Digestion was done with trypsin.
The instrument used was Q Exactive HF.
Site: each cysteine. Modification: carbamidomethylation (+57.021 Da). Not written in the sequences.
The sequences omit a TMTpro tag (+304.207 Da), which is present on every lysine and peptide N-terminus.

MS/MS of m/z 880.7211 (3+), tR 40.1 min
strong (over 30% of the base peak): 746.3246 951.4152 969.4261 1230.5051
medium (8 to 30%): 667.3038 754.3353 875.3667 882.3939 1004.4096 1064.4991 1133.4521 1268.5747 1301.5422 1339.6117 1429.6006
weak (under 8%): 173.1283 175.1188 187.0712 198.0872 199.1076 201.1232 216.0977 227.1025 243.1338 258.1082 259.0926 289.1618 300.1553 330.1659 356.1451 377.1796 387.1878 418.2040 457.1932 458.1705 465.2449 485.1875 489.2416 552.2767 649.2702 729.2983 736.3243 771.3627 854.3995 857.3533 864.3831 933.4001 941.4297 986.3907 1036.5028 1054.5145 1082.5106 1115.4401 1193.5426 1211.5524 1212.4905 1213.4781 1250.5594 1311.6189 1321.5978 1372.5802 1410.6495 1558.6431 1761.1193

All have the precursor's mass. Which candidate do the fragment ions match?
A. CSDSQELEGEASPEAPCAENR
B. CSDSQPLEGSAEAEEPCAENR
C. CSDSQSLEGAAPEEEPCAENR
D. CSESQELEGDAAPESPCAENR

The answer is C, CSDSQSLEGAAPEEEPCAENR. b and y ion matches: 11 for A, 13 for B, 25 for C and 8 for D.

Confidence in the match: 99%
Matched peaks: [(1230.5051, "y_10"), (951.4152, "b_6-H2O"), (746.3246, "y_6"), (969.4261, "b_6"), (882.3939, "b_5"), (667.3038, "b_3"), (754.3353, "b_4"), (1004.4096, "y_8"), (1301.5422, "y_11"), (1064.4991, "b_7-H2O"), (875.3667, "y_7"), (1429.6006, "y_13"), (1133.4521, "y_9"), (1339.6117, "b_10"), (1268.5747, "b_9"), (1082.5106, "b_7"), (1211.5524, "b_8"), (864.3831, "b_5-H2O"), (227.1025, "internal PE"), (1410.6495, "b_11"), (289.1618, "y_2"), (465.2449, "b_1"), (356.1451, "internal PEE"), (485.1875, "internal PEEE"), (199.1076, "internal PE-CO"), (1213.4781, "y_10-NH3"), (729.2983, "y_6-NH3"), (1558.6431, "y_14"), (736.3243, "b_4-H2O"), (1250.5594, "b_9-H2O"), (941.4297, "a_6"), (173.1283, "internal SL-CO"), (854.3995, "a_5"), (300.1553, "internal LEG"), (1372.5802, "y_12"), (201.1232, "internal SL"), (198.0872, "internal SQ-H2O"), (1193.5426, "b_8-H2O"), (175.1188, "y_1"), (552.2767, "b_2"), (243.1338, "internal LE"), (489.2416, "y_4"), (1115.4401, "y_9-H2O"), (1311.6189, "a_10"), (649.2702, "y_5"), (1054.5145, "a_7"), (986.3907, "y_8-H2O"), (330.1659, "internal SLE"), (187.0712, "internal EG"), (857.3533, "y_7-H2O"), (258.1082, "internal EGA"), (418.2040, "y_3"), (216.0977, "internal SQ"), (458.1705, "internal EPCA"), (1212.4905, "y_10-H2O"), (387.1878, "internal SLEG"), (259.0926, "internal EE"), (1321.5978, "b_10-H2O")]